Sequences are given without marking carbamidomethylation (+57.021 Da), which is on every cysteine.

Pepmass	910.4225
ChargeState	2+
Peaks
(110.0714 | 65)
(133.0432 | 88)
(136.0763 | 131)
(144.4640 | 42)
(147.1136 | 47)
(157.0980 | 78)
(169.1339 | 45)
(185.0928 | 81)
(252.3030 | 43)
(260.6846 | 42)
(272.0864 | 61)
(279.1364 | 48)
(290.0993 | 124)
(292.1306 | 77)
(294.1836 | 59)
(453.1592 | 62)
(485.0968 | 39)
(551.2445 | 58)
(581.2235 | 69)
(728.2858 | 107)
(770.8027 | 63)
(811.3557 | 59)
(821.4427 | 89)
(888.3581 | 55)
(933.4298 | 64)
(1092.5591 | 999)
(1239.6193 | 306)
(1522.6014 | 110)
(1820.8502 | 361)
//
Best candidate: SSDYQFPSSPFTDTLK 90%
Formula: C82H118N18O29 | Precursor error: -0.4 ppm | Bond coverage: 6 of 15 | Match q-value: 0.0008 | Protein: Protein TASOR (TASOR, Q9UK61) | Residues: 971-986 | Protein's organism: Homo sapiens
Fragment annotation:
* 136.0763 = Y immonium
* 147.1136 = y1
* 157.0980 = internal PS-CO
* 185.0928 = internal PS
* 272.0864 = b3-H2O
* 290.0993 = b3
* 292.1306 = internal YQ
* 453.1592 = b4
* 581.2235 = b5
* 728.2858 = b6
* 821.4427 = y7
* 1092.5591 = y10
* 1239.6193 = y11

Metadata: Derived from Homo sapiens. Sample details: strain: HEK293T; material: cell lysate immunoprecipitate; genotype: overexpression of tagged ZMYND8, ubiquitin and SPOP. The protease here was trypsin. MS used: LTQ Orbitrap Elite. Where isotope peaks gave a fragment's charge, it was converted to its singly charged m/z.